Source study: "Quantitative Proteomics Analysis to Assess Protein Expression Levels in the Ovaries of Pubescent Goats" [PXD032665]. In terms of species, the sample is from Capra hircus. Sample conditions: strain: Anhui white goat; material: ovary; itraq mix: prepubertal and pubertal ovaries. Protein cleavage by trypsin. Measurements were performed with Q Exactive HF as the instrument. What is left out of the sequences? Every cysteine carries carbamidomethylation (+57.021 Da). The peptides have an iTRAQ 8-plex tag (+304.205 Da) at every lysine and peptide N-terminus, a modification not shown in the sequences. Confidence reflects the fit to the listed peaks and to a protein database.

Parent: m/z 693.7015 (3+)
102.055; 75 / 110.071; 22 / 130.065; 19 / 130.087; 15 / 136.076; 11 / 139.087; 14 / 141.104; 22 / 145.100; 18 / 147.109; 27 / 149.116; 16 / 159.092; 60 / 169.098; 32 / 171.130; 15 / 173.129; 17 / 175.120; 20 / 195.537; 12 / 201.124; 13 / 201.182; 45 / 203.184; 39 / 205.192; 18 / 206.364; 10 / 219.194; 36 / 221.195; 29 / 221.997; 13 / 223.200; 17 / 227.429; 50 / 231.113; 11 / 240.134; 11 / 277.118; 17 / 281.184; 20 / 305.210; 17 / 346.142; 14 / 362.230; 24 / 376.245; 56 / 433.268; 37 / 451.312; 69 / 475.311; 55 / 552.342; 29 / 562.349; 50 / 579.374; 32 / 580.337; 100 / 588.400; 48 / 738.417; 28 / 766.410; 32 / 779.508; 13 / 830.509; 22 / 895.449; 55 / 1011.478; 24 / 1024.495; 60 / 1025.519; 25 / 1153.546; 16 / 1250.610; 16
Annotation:
580.337 b3
102.055 Imm-E
451.312 y1
159.092 Imm-W
1024.495 b6
376.245 b1
895.449 b5
562.349 y2-17
433.268 b2
766.410 b4
579.374 y2
552.342 a3
738.417 a4
305.210 intact tag
1153.546 b7-18
Possible sequences:
1) AGFWEEFESLQK, probability 0.99
Error: -5.2 ppm; Intensity explained: 46%; Backbone bonds with an ion: 8 of 11; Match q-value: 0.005; Stretches of unproven order: F7-L10